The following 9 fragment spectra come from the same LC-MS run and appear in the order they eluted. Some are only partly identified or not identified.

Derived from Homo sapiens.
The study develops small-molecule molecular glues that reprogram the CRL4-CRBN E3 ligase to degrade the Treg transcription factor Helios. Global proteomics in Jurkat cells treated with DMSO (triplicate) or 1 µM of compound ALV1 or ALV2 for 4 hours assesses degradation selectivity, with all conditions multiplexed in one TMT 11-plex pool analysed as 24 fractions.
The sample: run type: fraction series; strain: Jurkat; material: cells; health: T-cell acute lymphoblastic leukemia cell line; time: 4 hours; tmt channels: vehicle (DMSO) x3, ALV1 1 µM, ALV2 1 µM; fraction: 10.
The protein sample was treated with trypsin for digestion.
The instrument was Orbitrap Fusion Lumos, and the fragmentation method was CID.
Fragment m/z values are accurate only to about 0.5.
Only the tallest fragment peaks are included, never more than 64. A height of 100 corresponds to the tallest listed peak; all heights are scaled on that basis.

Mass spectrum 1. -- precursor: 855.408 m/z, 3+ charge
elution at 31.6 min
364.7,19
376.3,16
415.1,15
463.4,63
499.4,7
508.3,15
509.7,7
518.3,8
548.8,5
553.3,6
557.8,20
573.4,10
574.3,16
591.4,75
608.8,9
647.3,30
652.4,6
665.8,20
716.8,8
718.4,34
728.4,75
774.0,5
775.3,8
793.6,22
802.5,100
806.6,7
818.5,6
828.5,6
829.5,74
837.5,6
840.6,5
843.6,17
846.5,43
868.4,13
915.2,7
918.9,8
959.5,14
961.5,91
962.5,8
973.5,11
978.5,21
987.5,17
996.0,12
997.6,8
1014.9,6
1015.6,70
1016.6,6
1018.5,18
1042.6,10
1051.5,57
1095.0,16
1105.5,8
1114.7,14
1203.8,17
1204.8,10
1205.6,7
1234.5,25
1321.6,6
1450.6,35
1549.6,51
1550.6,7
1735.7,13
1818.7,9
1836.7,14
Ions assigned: 376.3: y1, 463.4: y2, 591.4: y3, 728.4: y4, 364.7: y4^2, 829.5: y5, 1015.6: y6, 508.3: y6^2, 1114.7: y7, 557.8: y7^2, 665.8: y9^2, 774.0: y11^2, 802.5: y12^2, 959.5: y15^2, 518.3: b2, 647.3: b3, 718.4: b4, 846.5: b5, 961.5: b6, 1018.5: b7, 509.7: b7^2, 1105.5: b8, 553.3: b8^2, 1234.5: b9, 1321.6: b10, 1450.6: b11, 1549.6: b12, 775.3: b12^2, 1735.7: b13, 868.4: b13^2, 1836.7: b14, 918.9: b14^2, 987.5: b15^2, 1051.5: b16^2, 1095.0: b17^2, 573.4: y3-18, 574.3: y3-17, 997.6: y6-18, 793.6: y12-18^2, 828.5: b5-18, 608.8: b9-18^2, 652.4: b10-18^2, 716.8: b11-18^2, 1818.7: b14-18, 978.5: b15-18^2, 1042.6: b16-18^2, 962.5: b6 iso1, 1016.6: y6 iso1, 1550.6: b12 iso1
Candidates, best first: {"(tmt)-C(cam)QEAQN(deam)GSESEVWTHQSK(tmt)": "99%"}
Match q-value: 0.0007
Taxon: Homo sapiens
Residues the ladder does not order: C1-Q2

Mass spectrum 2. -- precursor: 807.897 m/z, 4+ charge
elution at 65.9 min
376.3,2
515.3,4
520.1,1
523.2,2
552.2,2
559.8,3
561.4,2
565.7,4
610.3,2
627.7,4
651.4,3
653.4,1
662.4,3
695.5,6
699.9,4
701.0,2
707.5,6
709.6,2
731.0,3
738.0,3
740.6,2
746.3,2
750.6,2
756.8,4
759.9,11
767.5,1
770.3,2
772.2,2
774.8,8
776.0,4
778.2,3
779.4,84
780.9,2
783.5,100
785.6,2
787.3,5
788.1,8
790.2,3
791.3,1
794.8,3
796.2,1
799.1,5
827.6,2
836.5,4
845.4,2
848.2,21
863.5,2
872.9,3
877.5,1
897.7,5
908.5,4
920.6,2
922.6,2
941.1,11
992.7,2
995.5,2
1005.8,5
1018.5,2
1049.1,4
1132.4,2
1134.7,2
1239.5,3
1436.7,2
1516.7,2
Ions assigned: 731.0: y13^2, 779.4: y14^2, 848.2: y15^2, 897.7: y16^2, 941.1: y17^2, 1005.8: y18^2, 1049.1: y19^2, 699.9: y19^3, 756.8: y21^3, 872.9: y24^3, 1018.5: b7, 515.3: b3-98, 662.4: b4-98, 1436.7: b12-98, 1516.7: b12-18, 787.3: b13-98^2, 783.5: prec-98^4
Candidates, best first: {"(tmt)-SES(ph)FSNGNSESVHPALQRPAEPQVPVR": "40%", "(tmt)-S(ph)ESFSNGNSESVHPALQRPAEPQVPVR": "40%", "(tmt)-SESFS(ph)NGNSESVHPALQRPAEPQVPVR": "15%"}
Taxon: Homo sapiens

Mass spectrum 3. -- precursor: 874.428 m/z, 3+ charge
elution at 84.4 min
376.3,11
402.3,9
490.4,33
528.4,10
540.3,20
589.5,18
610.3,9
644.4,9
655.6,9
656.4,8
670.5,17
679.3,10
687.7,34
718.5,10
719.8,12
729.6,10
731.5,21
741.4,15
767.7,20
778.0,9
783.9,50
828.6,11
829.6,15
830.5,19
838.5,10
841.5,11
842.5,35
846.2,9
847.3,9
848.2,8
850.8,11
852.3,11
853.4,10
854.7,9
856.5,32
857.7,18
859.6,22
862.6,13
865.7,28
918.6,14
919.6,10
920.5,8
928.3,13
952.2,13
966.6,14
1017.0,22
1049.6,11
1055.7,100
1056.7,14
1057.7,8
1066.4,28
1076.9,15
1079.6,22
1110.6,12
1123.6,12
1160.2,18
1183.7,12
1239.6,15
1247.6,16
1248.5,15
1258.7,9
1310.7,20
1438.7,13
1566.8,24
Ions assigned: 402.3: y3, 644.4: y5, 731.5: y6, 859.6: y7, 1055.7: y9, 528.4: y9^2, 1183.7: y10, 828.6: y14^2, 838.5: b6, 966.6: b7, 1079.6: b8, 1239.6: b9, 1310.7: b10, 1438.7: b11, 1566.8: b12, 783.9: b12^2, 1110.6: b18^2, 1160.2: b19^2, 841.5: y7-18, 842.5: y7-17, 1056.7: y9 iso1
Candidates, best first: {"(tmt)-MGDM(ox)ASQLC(cam)AQQPVQSELVQR": "75%", "(tmt)-M(ox)GDMASQLC(cam)AQQPVQSELVQR": "25%"}

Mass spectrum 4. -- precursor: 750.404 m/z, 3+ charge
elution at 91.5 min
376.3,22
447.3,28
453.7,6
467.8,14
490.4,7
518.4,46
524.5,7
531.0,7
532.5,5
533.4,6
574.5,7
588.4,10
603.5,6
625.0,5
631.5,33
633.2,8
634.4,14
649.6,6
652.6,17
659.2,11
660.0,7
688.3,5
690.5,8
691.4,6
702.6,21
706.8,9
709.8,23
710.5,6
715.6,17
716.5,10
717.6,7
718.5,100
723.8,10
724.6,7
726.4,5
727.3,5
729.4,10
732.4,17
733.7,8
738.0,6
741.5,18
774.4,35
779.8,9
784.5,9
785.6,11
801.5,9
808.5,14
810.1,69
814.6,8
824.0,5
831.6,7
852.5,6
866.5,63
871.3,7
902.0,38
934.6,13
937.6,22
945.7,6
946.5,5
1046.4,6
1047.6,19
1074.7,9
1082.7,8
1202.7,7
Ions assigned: 376.3: y1, 447.3: y2, 518.4: y3, 631.5: y4, 702.6: y5, 831.6: y6, 1074.7: y8, 1202.7: y9, 808.5: y12^2, 634.4: b3, 934.6: b5, 467.8: b5^2, 1047.6: b6, 524.5: b6^2, 588.4: b7^2, 652.6: b8^2, 709.8: b9^2, 774.4: b10^2, 810.1: b11^2, 866.5: b12^2, 902.0: b13^2, 814.6: y6-17
Candidates, best first: {"(tmt)-FQEYHIQQN(deam)EALAAK(tmt)": "70%", "(tmt)-FQEYHIQQ(deam)NEALAAK(tmt)": "30%"}
Taxon: Homo sapiens

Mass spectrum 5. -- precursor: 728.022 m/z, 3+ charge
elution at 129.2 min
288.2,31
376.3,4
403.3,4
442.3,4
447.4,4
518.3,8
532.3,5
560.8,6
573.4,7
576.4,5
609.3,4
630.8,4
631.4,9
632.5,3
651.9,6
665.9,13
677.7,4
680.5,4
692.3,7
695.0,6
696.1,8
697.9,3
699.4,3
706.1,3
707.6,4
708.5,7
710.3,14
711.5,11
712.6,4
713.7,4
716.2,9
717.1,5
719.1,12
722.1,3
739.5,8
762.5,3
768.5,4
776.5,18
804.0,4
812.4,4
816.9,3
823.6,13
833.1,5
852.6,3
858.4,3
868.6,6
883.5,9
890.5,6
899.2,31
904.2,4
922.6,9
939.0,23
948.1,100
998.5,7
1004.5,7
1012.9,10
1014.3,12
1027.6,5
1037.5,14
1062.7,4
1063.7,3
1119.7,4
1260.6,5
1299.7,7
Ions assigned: 288.2: y2, 403.3: y3, 518.3: y4, 631.4: y5, 768.5: y6, 883.5: y7, 442.3: y7^2, 998.5: y8, 573.4: y9^2, 1260.6: y10, 630.8: y10^2, 680.5: y11^2, 609.3: b3, 710.3: b4, 823.6: b5, 922.6: b6, 1037.5: b7, 1299.7: b9, 776.5: b11^2, 833.1: b12^2, 890.5: b13^2, 948.1: b14^2, 1004.5: b15^2, 939.0: b14-18^2, 632.5: y5 iso1
Candidates, best first: {"(tmt)-SYETLVDFDN(deam)HLDDIR": "98%"}
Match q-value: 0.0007
Taxon: Homo sapiens
Residues the ladder does not order: S1-E3

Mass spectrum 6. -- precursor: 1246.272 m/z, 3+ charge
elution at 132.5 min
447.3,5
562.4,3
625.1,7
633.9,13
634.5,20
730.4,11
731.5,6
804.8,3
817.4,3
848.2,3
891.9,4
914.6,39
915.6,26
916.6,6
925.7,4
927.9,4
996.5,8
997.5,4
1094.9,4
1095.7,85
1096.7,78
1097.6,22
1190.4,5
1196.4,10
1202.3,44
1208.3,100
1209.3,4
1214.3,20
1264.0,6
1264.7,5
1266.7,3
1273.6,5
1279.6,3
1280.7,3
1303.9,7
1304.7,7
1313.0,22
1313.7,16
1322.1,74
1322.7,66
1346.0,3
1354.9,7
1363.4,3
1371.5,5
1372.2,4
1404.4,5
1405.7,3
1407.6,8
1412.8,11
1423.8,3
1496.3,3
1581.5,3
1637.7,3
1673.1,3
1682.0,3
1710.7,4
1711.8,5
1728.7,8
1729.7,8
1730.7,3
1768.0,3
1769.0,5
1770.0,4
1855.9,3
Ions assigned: no assignments
Candidates, best first: unassigned

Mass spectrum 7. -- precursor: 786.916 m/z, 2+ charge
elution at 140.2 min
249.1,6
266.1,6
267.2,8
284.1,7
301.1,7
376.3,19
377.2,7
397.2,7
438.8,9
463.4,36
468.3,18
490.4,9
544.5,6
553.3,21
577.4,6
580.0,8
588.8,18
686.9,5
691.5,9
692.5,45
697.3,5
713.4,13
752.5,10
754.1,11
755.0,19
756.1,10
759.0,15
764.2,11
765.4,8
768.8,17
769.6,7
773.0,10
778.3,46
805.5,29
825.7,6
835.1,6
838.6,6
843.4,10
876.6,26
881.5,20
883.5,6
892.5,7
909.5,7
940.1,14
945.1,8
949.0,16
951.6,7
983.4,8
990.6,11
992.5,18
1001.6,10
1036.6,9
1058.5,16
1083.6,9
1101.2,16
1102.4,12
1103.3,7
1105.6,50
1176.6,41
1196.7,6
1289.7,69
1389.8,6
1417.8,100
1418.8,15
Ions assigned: 284.1: y2, 397.2: y3, 468.3: y4, 697.3: y6, 881.5: y8, 1083.6: y10, 1196.7: y11, 377.2: b1, 490.4: b2, 577.4: b3, 692.5: b4, 805.5: b5, 876.6: b6, 990.6: b7, 1105.6: b8, 1176.6: b9, 1289.7: b10, 1417.8: b11, 266.1: y2-18, 267.2: y2-17, 1389.8: a11, 778.3: prec-18^2, 1418.8: b11 iso1
Candidates, best first: {"(tmt)-FISDIANDALQH": "99%"}
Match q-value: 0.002
Taxon: Homo sapiens
Cleavage: one end was not made by the enzyme
Residues the ladder does not order: none

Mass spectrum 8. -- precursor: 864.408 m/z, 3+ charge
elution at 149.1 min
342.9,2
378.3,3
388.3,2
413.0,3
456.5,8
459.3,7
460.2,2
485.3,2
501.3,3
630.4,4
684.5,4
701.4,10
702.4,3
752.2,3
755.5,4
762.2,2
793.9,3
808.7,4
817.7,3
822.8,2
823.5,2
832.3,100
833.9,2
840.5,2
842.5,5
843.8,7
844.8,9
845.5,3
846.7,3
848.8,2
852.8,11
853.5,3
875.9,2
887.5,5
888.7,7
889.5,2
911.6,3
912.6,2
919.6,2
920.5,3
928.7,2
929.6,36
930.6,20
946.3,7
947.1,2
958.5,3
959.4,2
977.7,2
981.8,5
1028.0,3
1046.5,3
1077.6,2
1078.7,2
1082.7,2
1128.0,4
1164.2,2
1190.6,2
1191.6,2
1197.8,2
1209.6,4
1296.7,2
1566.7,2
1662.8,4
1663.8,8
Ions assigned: 501.3: y3, 630.4: y4, 701.4: y5, 887.5: y6, 958.5: y7, 1190.6: y9, 1662.8: y13, 832.3: y13^2, 388.3: b2, 459.3: b3, 684.5: b5, 755.5: b6, 842.5: b7, 929.6: b8, 852.8: b15^2, 981.8: b17^2, 911.6: b8-18, 456.5: b8-18^2, 460.2: b3 iso1, 702.4: y5 iso1, 912.6: b8-18 iso1, 930.6: b8 iso1, 959.4: y7 iso1
Candidates, best first: {"(tmt)-SAAPQASSPPDYTMAWAEYYR": "99%"}
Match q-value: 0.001
Taxon: Homo sapiens
Cleavage: one end was not made by the enzyme
Residues the ladder does not order: S1-A2, P4-Q5, P9-Y12, T13-M14, Y19-R21

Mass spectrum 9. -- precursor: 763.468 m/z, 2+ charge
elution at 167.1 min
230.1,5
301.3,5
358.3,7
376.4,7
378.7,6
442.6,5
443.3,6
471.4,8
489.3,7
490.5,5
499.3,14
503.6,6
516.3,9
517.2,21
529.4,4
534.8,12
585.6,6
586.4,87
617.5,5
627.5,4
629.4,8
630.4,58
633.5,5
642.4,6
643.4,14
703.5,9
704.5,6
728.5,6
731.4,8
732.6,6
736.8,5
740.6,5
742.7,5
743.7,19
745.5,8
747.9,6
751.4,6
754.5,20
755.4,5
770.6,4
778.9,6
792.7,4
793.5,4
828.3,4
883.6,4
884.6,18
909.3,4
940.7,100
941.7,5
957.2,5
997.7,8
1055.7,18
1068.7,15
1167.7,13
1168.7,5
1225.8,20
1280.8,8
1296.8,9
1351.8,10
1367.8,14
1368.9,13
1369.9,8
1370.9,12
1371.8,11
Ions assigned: 529.4: y5, 642.4: y6, 770.6: y7, 883.6: y8, 940.7: y9, 1055.7: y10, 1225.8: y12, 301.3: b1, 358.3: b2, 471.4: b3, 586.4: b4, 643.4: b5, 884.6: b7, 997.7: b8, 1068.7: b9, 1167.7: b10, 1280.8: b11, 1351.8: b12, 443.3: a3, 728.5: a6, 754.5: prec-18^2, 941.7: y9 iso1
Candidates, best first: {"(tmt)-AGLN(deam)GLQLAVLAR": "99%"}
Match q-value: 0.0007
Taxon: Homo sapiens
Residues the ladder does not order: none